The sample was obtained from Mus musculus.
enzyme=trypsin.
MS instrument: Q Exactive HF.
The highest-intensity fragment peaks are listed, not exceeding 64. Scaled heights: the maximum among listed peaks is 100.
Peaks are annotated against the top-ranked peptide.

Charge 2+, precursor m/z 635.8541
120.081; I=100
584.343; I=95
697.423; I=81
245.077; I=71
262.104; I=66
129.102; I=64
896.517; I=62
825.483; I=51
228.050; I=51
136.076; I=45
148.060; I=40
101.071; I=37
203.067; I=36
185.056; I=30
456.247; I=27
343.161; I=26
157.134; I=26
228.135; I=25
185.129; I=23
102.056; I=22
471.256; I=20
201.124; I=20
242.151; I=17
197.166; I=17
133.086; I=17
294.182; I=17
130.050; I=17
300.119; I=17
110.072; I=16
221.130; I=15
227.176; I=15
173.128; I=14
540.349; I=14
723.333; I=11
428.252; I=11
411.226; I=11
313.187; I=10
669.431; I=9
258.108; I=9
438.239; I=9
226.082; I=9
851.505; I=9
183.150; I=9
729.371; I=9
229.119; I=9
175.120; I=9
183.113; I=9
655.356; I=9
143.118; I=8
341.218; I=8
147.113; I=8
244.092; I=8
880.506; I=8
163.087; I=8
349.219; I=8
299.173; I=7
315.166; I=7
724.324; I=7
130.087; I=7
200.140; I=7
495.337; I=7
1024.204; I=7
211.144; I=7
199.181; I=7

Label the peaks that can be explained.
148.060: y1 | 262.104: y2 | 471.256: b5 | 584.343: b6 | 697.423: b7 | 349.219: b7++ | 825.483: b8 | 896.517: b9 | 130.050: y1-H2O | 244.092: y2-H2O | 245.077: y2-NH3 | 669.431: a7 | 228.135: internal LGG | 299.173: internal ALN | 313.187: internal LQA | 343.161: internal LGGD | 101.071: immonium Q | 102.056: immonium E

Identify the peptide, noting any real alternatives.
KLGGDLLQALNE
Assignment confidence: 0.99

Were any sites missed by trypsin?
1, namely after K1.

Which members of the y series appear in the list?
y1 and y2.

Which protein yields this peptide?
Integrin beta-2 (Itgb2, P11835), residues 149 to 160.